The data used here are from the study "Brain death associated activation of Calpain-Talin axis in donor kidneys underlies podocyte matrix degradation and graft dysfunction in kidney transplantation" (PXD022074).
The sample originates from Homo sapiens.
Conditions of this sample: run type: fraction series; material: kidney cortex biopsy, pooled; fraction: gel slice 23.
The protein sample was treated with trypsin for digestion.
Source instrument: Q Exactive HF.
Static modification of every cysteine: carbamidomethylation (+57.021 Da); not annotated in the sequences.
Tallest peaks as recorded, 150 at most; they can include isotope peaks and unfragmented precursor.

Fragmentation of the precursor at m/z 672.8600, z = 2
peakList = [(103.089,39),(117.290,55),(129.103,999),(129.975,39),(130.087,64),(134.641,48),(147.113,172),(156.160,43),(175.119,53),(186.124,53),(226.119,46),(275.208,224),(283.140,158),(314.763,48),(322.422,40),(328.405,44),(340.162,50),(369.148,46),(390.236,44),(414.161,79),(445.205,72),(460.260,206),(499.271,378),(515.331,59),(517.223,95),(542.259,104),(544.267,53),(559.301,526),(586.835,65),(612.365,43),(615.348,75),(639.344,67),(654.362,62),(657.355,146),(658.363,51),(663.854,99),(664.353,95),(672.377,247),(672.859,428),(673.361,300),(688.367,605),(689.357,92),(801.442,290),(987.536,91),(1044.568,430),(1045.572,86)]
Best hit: N(deam)GKGSVLPNSDKK - near certain, 99%
PTMs: deamidation on N1; Calculated monoisotopic mass: 1343.7045 Da; Precursor error: +0.7 ppm; Explained intensity: 69%; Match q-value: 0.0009; Protein match: Sterol carrier protein 2 (SCP2, P22307); Precursor neutral mass: 1343.705 Da
Peak assignments:
129.103	y1-H2O+
130.087	y1-NH3+
147.113	y1+
186.124	internal GK
275.208	y2+
283.140	b3-H2O+
340.162	b4-H2O+
390.236	y3+
414.161	internal PNSD
445.205	b5+
542.259	internal PNSDK
544.267	b6+
586.835	y11++
615.348	y12++
639.344	b7-H2O+
657.355	b7+
658.363	b7+ 13C
663.854	parent-H2O++
664.353	parent-H2O++ 13C
672.859	parent++
673.361	parent++ 13C
688.367	y6+
801.442	y7+
987.536	y9+
1044.568	y10+
1045.572	y10+ 13C